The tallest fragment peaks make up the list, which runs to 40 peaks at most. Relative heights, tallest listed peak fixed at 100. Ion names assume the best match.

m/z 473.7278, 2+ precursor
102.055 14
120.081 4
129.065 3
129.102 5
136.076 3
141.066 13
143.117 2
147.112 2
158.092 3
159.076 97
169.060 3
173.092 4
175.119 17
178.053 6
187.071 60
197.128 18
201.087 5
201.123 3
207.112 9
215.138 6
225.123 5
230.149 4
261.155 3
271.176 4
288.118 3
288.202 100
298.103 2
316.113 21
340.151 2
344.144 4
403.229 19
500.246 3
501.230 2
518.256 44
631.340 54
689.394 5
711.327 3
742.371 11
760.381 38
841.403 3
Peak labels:
y1: 175.119
y2: 288.202
y3: 403.229
y4: 518.256
y5: 631.340
y6: 760.381
b2: 187.071
b3: 316.113
y1-NH3: 158.092
y2-NH3: 271.176
y4-H2O: 500.246
y4-NH3: 501.230
y6-H2O: 742.371
b2-H2O: 169.060
b3-H2O: 298.103
a2: 159.076
a3: 288.118
int(AE-CO): 173.092
int(AE): 201.087
int(IDD): 344.144
imm E: 102.055
Interpretation: DAEIDDLR
P(correct): 0.99
Molecular formula: C38H63N11O17 | Calculated monoisotopic mass: 945.4403 Da | Precursor error: +0.7 ppm | Cleavages seen: 6 of 7 | From protein: Myosin-2 heavy chain (mhcA, P08799) | Position in protein: 1539-1546 | Neutral mass: 945.441 Da

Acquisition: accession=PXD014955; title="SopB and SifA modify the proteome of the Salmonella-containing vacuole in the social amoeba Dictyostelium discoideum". Species listed for the study: Dictyostelium discoideum and Salmonella enterica subsp. enterica serovar Typhimurium str. 14028S. The proteins underwent trypsin digestion. Note that the data were acquired on Q Exactive with HCD fragmentation.